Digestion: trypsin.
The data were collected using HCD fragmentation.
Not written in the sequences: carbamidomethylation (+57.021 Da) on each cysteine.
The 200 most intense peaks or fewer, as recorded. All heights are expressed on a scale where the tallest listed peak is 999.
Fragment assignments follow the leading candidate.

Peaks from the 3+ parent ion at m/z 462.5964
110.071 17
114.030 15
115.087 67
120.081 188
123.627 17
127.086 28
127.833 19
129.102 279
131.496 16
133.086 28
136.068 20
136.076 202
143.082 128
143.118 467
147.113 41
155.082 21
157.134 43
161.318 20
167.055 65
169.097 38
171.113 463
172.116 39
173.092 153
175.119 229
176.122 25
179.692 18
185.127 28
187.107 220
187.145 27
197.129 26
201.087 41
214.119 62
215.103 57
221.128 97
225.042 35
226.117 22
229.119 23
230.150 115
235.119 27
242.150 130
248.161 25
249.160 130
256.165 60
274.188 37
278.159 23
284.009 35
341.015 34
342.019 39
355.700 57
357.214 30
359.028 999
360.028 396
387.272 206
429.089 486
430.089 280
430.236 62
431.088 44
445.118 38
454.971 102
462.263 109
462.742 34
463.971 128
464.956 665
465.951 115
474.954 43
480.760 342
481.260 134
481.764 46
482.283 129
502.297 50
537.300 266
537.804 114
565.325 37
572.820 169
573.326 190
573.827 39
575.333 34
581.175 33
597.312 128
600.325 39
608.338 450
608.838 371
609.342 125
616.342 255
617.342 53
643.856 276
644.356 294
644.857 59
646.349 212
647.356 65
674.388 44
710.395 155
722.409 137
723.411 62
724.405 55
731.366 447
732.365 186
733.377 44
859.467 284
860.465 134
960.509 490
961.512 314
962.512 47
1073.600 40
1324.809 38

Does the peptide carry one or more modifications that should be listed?
Yes - deamidation on N8.

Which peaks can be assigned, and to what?
175.119 is y1, 274.188 is y2, 387.272 is y3, 502.297 is y4, 616.342 is y5, 731.366 is y6, 859.467 is y7, 430.236 is y7++, 960.509 is y8, 480.760 is y8++, 1073.600 is y9, 537.300 is y9++, 572.820 is y10++, 608.338 is y11++, 643.856 is y12++, 171.113 is b2, 242.150 is b3, 143.118 is a2, 115.087 is int AA-CO, 143.082 is int AA, 157.134 is int AI-CO, 185.127 is int AI, 214.119 is int AAA, 229.119 is int DL, 230.150 is int TK, 256.165 is int AAI, 357.214 is int AAIT, 172.116 is b2 isotope, 176.122 is y1 isotope, 481.260 is y8++ isotope, 481.764 is y8++ 2nd isotope, 537.804 is y9++ isotope, 573.326 is y10++ isotope, 573.827 is y10++ 2nd isotope, 608.838 is y11++ isotope, 609.342 is y11++ 2nd isotope, 617.342 is y5 isotope, 644.356 is y12++ isotope, 644.857 is y12++ 2nd isotope, 732.365 is y6 isotope, 860.465 is y7 isotope, 961.512 is y8 isotope, 962.512 is y8 2nd isotope

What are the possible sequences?
VAAAITKN(+0.98)NDLVR
Reliability: high

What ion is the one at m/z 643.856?
It is y12++ at m/z 643.856: the last 12 residues (AAAITKNNDLVR), charge 2+.

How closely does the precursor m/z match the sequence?
That is an error of 0.0 ppm, since the calculated m/z is 462.5964.

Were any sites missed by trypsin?
1, located after K7.